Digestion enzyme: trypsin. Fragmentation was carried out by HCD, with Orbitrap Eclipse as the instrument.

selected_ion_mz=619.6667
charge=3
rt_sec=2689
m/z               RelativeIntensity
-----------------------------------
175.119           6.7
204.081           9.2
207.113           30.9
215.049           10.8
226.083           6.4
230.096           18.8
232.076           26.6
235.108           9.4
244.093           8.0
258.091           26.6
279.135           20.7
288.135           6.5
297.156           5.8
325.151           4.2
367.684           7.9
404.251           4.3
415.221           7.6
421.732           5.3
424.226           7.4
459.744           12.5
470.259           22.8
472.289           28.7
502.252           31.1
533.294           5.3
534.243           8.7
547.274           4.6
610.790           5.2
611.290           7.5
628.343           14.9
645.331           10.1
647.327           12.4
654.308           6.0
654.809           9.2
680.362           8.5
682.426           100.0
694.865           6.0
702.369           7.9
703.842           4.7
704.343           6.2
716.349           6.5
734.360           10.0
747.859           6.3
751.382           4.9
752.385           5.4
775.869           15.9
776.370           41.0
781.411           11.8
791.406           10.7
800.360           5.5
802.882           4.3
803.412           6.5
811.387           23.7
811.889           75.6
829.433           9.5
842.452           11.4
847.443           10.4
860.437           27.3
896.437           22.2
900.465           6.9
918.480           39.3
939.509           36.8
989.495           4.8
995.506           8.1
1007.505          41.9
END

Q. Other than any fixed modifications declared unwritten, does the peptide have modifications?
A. Yep: carbamidomethylation on C11.

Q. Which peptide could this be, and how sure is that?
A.
#1 TSAHHISLAPC[Carbamidomethyl]PLPVTR | very high, 99%

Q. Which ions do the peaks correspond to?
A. {"y1": 175.119, "b7(2+)": 367.684, "b8-H2O(2+)": 415.221, "y7(2+)": 421.732, "b8(2+)": 424.226, "b9(2+)": 459.744, "y8(2+)": 470.259, "y4": 472.289, "b5": 534.243, "b6": 647.327, "y6": 682.426, "b7-H2O": 716.349, "b7": 734.360, "b8-H2O": 829.433, "y7": 842.452, "b8": 847.443, "b9-H2O": 900.465, "b9": 918.480, "y8": 939.509}
Apparently also in the isolation window: ENVDTFEASVK [z=2] - b2 244.093, y4 404.251, y5 533.294, y6 680.362, y7 781.411, y8 896.437, y9 995.506